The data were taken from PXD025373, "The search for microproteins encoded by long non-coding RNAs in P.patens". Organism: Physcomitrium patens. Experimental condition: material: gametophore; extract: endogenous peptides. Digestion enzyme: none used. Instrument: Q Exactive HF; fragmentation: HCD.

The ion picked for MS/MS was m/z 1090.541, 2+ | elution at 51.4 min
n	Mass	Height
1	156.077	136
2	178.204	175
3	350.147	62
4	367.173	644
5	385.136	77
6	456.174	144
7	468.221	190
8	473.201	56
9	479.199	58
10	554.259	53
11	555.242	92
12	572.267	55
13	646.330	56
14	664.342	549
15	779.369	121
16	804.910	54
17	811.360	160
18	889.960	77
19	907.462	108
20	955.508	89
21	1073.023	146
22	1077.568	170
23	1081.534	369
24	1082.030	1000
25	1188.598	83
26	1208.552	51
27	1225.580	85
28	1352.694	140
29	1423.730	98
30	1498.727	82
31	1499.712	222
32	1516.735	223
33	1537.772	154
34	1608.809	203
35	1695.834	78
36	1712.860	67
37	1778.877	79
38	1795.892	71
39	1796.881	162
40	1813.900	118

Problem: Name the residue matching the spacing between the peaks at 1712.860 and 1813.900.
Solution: The residue matching the gap of 101.040 is threonine (T), residue mass 101.048.

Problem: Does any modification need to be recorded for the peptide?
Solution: No, nothing to report.

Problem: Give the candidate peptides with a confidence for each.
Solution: QTGDAVANAFQGLKDPVTPNH [firm, 99%]

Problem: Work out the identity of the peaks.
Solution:
| m/z | ion |
|---|---|
| 156.077 | y1 |
| 367.173 | y3 |
| 468.221 | y4 |
| 664.342 | y6 |
| 779.369 | y7 |
| 907.462 | y8 |
| 1077.568 | y10 |
| 1352.694 | y12 |
| 1423.730 | y13 |
| 1537.772 | y14 |
| 1608.809 | y15 |
| 804.910 | y15^2 |
| 889.960 | y17^2 |
| 473.201 | b5 |
| 572.267 | b6 |
| 1516.735 | b15 |
| 1712.860 | b17 |
| 1813.900 | b18 |
| 350.147 | y3-NH3 |
| 646.330 | y6-H2O |
| 1188.598 | y11-NH3 |
| 385.136 | b4-NH3 |
| 456.174 | b5-NH3 |
| 554.259 | b6-H2O |
| 555.242 | b6-NH3 |
| 811.360 | b9-NH3 |
| 1498.727 | b15-H2O |
| 1499.712 | b15-NH3 |
| 1695.834 | b17-NH3 |
| 1795.892 | b18-H2O |
| 1796.881 | b18-NH3 |
| 1081.534 | p-H2O^2 |
| 1082.030 | p-NH3^2 |